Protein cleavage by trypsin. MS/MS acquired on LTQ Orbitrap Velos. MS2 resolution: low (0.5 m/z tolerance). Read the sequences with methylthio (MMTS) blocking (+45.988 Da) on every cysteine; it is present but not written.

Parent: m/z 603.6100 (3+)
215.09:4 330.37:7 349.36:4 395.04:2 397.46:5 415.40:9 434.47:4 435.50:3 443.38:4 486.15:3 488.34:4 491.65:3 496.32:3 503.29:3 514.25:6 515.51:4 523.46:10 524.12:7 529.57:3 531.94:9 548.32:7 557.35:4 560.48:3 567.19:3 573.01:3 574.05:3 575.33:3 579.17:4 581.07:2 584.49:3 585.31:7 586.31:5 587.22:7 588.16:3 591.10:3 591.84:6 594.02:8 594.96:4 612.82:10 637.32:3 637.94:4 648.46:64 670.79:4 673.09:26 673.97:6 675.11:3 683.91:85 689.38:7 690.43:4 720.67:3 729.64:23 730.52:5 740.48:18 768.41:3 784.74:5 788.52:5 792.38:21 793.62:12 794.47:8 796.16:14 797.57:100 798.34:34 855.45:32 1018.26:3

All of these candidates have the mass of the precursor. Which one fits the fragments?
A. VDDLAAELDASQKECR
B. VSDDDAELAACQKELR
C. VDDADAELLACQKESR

Answer: A, VDDLAAELDASQKECR. Count the b and y ions that match: 16 for A, 3 for B and 8 for C.

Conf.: secure, 99%
Annotation:
ion	m/z
b2	215.09
b5	514.25
y9²⁺	548.32
b6	585.31
y10²⁺	612.82
y11²⁺	648.46
y12²⁺	683.91
y13²⁺	740.48
y6	796.16
y14²⁺	797.57
y15²⁺	855.45